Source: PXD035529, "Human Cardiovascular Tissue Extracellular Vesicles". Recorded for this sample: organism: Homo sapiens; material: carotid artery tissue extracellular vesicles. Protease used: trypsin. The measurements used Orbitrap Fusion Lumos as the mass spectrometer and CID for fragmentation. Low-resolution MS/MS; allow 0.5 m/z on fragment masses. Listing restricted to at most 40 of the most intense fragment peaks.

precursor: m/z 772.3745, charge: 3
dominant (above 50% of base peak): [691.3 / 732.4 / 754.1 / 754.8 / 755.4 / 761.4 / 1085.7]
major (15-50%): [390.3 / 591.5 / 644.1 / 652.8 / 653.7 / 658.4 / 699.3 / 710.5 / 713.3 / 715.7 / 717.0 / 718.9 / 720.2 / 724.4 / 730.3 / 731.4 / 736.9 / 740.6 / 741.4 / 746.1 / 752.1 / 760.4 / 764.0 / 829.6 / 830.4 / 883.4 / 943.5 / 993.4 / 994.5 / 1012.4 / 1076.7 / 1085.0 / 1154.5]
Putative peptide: LIPEM[Oxidation]DQIFTEVEM[Dioxidation]TTLEK
Probability correct: 35%
Runners-up: n/a
Observed mass: 2314.102 Da
Assigned peaks:
m/z 591.5: y5
m/z 715.7: b6
m/z 717.0: b12++
m/z 736.9: y12++
m/z 754.8: y6
m/z 883.4: y7